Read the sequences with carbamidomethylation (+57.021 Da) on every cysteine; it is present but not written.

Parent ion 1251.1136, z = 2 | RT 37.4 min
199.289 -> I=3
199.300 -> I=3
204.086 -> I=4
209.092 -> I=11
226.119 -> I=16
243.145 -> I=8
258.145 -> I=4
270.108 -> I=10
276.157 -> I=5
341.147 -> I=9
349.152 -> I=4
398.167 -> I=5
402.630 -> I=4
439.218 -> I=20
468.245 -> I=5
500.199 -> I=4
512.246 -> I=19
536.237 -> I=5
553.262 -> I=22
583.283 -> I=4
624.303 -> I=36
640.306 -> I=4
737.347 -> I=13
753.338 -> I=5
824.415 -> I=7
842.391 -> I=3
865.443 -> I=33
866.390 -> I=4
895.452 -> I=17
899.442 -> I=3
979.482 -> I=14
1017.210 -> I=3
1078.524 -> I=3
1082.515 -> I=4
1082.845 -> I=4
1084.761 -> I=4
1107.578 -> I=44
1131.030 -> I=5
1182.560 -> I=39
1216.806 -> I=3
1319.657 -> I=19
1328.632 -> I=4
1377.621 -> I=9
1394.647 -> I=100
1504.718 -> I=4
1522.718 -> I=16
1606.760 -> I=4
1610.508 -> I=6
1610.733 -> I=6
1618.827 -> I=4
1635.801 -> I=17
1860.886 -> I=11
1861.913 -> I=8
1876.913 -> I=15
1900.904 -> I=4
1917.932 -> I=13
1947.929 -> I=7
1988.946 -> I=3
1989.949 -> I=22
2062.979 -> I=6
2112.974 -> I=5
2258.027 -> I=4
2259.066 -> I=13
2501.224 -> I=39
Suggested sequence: NKPGDAGPELKPDTGEASIANYEK, probability 99%
Mods: none
Error: +1.8 ppm
Matched intensity: 78%
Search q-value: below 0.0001
Taxon: Schistosoma mansoni
Precursor neutral mass: 2500.213 Da
Residues whose order the peaks leave open: N1-K2, P3-D5, P12-D13, T14-E16, S18-I19, E23-K24
Peak identities: 276.157 [y2]; 439.218 [y3]; 553.262 [y4]; 624.303 [y5]; 824.415 [y7]; 895.452 [y8]; 1182.560 [y11]; 1394.647 [y13]; 1522.718 [y14]; 1635.801 [y15]; 1861.913 [y17]; 1989.949 [y19]; 2259.066 [y22]; 243.145 [b2]; 512.246 [b5]; 583.283 [b6]; 640.306 [b7]; 737.347 [b8]; 866.390 [b9]; 979.482 [b10]; 1107.578 [b11]; 1319.657 [b13]; 1606.760 [b16]; 2062.979 [b21]; 258.145 [y2-H2O]; 536.237 [y4-NH3]; 1377.621 [y13-NH3]; 1504.718 [y14-H2O]; 1900.904 [y18-H2O]; 226.119 [b2-NH3]; 1860.886 [b19-NH3]; 2501.224 [precursor]; 270.108 [int. PGD]; 341.147 [int. PGDA]; 349.152 [int. ANY]; 398.167 [int. PGDAG]; 500.199 [int. PDTGE]

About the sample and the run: The origin of the sample is Schistosoma mansoni. Recorded for this sample: material: esophageal fragment; time: adult, 45 days after mouse infection. The digesting enzyme was trypsin.